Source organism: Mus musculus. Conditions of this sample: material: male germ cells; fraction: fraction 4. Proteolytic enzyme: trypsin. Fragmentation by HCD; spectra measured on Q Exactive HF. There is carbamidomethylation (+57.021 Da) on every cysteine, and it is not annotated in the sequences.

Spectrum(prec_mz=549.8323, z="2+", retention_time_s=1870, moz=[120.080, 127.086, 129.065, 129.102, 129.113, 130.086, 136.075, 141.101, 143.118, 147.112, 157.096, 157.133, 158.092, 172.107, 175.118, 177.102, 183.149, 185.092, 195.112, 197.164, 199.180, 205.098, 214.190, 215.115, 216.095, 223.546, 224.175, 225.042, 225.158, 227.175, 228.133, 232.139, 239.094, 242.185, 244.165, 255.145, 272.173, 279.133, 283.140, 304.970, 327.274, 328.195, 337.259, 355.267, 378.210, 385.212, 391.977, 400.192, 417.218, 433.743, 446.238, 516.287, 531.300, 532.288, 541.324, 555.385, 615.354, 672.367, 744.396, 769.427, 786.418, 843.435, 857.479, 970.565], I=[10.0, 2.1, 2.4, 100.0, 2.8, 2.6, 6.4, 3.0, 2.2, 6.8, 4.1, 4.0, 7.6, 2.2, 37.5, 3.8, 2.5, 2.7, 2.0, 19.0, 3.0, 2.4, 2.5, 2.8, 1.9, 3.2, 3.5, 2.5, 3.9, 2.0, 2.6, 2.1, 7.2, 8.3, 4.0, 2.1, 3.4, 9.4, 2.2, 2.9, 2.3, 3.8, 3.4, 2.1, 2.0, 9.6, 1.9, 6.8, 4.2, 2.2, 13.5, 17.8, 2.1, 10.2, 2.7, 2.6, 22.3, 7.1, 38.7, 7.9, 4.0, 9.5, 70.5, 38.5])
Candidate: KLLEVVNQR - firm
Modified residues: none
Monoisotopic mass: 1097.6557 Da
Precursor error: -5.1 ppm
Protein: [F-actin]-monooxygenase MICAL1 (Mical1, Q8VDP3)
Residues: 1023-1031
Residues whose order the peaks leave open: N7-Q8
Annotated peaks: immonium R (129.113), y1-NH3 (158.092), y1 (175.118), int. LL-CO (199.180), a2 (214.190), b2-H2O (224.175), b2-NH3 (225.158), int. LL (227.175), b2 (242.185), a3 (327.274), b3-H2O (337.259), b3 (355.267), y3-NH3 (400.192), y3 (417.218), y4 (516.287), precursor-NH3 2+ (541.324), y5 (615.354), y6 (744.396), y7 (857.479), y8 (970.565)